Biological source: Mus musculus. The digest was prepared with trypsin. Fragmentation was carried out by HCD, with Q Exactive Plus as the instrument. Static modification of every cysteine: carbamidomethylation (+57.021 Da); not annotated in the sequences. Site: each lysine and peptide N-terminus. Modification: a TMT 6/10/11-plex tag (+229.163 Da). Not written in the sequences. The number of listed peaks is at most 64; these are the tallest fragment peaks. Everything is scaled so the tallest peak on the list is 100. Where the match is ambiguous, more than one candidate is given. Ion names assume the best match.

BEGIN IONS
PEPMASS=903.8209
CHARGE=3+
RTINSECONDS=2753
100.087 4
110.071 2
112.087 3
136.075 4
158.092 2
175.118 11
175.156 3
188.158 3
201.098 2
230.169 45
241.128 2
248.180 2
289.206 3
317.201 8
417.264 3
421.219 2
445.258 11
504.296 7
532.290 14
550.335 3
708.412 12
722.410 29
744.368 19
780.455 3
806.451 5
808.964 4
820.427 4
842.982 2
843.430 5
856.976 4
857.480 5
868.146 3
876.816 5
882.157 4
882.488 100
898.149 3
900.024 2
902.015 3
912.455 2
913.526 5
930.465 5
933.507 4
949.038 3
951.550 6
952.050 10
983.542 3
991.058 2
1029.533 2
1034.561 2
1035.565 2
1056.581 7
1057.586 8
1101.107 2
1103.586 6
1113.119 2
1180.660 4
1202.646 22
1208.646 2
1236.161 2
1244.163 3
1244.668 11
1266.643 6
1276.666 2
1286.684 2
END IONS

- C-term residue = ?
  The residue is arginine (R).

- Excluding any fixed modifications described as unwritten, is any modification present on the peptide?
  Yes: oxidation on M20.

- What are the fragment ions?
  y1+ +R at 175.118; y11+ at 1266.643; y16++ at 983.542; b1+ +S at 317.201; b2+ +Q at 445.258; b3+ +S at 532.290; b5+ +PD at 744.368; b6+ +V at 843.430; b7+ +S at 930.465; b8+ +V at 1029.533; b10++ +GK at 722.410; b12++ +PA at 806.451; b13++ +T at 856.976; b14++ +I at 913.526; b15++ +A at 949.038; b17++ +TN at 1056.581; b18++ +L at 1113.119; y1-NH3+ at 158.092; y3-CH4SO+ at 421.219; y7-CH4SO+ at 820.427; y8-CH4SO+ at 933.507; y9-CH4SO+ at 1034.561; y11-CH4SO+ at 1202.646; y16-CH4SO++ at 951.550; b7-H2O+ at 912.455; b16-NH3++ at 991.058; a1+ at 289.206; a2+ at 417.264; a3+ at 504.296; precursor-CH4SO+++ at 882.488; precursor-NH3+++ at 898.149; imm R-NH3 at 112.087; imm Y at 136.075; whole tag at 230.169; b13++ M+1 at 857.480; y16-CH4SO++ M+1 at 952.050; y9-CH4SO+ M+1 at 1035.565

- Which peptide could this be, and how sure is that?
  SQSPDVSVGKPATIATNLYM[Oxidation]R [0.99]

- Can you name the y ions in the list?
  y1, y11 and y16.

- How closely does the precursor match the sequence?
  By calculation the m/z is 903.8264, which means an error of -6.1 ppm.

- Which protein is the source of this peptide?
  Schlafen family member 1 (Slfn1, Q9Z0I7), residues 104 to 124; number of other genes with the same peptide: 1.